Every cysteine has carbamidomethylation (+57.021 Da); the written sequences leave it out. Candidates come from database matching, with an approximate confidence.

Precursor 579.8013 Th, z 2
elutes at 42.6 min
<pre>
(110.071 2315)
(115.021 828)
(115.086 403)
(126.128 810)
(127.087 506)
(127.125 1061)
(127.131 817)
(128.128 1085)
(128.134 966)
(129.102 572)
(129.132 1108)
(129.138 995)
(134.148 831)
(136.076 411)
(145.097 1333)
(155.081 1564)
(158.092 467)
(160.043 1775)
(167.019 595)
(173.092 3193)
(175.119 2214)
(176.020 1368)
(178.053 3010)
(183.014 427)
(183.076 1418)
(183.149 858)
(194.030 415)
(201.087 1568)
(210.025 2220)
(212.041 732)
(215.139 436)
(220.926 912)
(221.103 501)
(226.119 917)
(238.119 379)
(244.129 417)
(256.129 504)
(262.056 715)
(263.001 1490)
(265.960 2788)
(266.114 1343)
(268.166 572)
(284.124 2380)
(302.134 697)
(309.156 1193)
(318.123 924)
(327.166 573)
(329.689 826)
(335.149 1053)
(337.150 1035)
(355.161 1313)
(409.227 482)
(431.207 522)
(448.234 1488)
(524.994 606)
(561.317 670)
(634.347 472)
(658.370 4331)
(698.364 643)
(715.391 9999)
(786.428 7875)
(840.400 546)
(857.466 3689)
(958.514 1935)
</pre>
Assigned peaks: 175.119 y1 +R, 335.149 y2 +C, 448.234 y3 +I, 561.317 y4 +I, 658.370 y5 +P, 329.689 y5++, 715.391 y6 +G, 786.428 y7 +A, 857.466 y8 +A, 958.514 y9 +T, 201.087 b2 +EA, 302.134 b3 +T, 158.092 y1-NH3, 318.123 y2-NH3, 431.207 y3-NH3, 698.364 y6-NH3, 183.076 b2-H2O, 284.124 b3-H2O, 355.161 b4-H2O, 173.092 a2, 127.087 int. GP-CO, 155.081 int. GP, 226.119 int. AGP, 244.129 int. ATA, 268.166 int. GPI
Putative peptide: EATAAGPIICR
Confidence: 99%
Calculated mass: 1157.5863 Da; Precursor mass error: +1.5 ppm; Matched intensity: 57%; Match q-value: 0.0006; Protein: Proton myo-inositol cotransporter (Slc2a13, Q3UHK1); Residues: 294-304; Organism: Mus musculus; Stretches of unproven order: E1-A2

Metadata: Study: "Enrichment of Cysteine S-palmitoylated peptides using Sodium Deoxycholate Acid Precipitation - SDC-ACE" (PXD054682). The study covers Acyrthosiphon pisum and Mus musculus. Conditions of this sample: material: tissue membrane protein fraction (pooled TMT mix of six tissues); tmt channels: kidney, heart, brain, liver, brown adipose tissue, white adipose tissue (2 replicates each), tissue mixture; extract: SDC-ACE enriched de-palmitoylated peptides; method: TMTpro labelling, high pH RP fractionation, Orbitrap Exploris 480, HCD; fraction: high pH fraction 01. Protein digestion was performed with trypsin. How were the ions fragmented? By HCD.